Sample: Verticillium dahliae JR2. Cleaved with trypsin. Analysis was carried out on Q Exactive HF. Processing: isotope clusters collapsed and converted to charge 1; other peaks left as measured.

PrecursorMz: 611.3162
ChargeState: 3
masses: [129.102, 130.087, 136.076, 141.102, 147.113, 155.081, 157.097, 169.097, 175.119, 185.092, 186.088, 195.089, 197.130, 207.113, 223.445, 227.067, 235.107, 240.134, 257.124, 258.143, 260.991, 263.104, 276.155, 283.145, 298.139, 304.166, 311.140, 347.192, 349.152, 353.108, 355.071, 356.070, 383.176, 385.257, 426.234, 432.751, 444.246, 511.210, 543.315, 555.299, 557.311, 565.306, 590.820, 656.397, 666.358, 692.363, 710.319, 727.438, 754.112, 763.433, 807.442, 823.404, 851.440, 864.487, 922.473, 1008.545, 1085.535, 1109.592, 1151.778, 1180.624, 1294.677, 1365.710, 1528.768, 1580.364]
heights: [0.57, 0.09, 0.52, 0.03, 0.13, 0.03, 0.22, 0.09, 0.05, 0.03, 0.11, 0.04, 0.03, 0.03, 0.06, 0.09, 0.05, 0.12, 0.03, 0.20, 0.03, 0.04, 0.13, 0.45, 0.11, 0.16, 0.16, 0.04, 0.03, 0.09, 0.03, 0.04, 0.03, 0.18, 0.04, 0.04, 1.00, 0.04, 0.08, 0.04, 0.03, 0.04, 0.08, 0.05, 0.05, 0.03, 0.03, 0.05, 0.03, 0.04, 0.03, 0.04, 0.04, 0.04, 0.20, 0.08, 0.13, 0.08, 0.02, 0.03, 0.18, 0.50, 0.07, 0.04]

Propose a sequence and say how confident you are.
GVFYANATGSHALVPAEK (very high)

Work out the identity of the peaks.
147.11  y1
276.16  y2
347.19  y3
444.25  y4
543.32  y5
656.40  y6
727.44  y7
864.49  y8
432.75  y8++
1008.55  y10
1109.59  y11
555.30  y11++
1180.62  y12
590.82  y12++
1294.68  y13
1365.71  y14
1528.77  y15
157.10  b2
304.17  b3
130.09  y1-NH3
258.14  y2-H2O
426.23  y4-H2O
129.10  a2
141.10  internal PA-CO
169.10  internal PA
186.09  internal AN
197.13  internal VP
207.11  internal YA-CO
235.11  internal YA
257.12  internal ANA
283.15  internal FY-CO
298.14  internal PAE
311.14  internal FY
349.15  internal YAN
136.08  Imm-Y

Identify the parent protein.
Ribokinase (BJF96_g3482, A0AA44WP75), residues 245 to 262 (other genes whose proteins hold it: 1).

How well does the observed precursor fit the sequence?
The error is +0.2 ppm, given a calculated m/z of 611.3161.

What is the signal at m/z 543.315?
m/z 543.315 is due to y5, that is, the last 5 residues (VPAEK), charge 1+.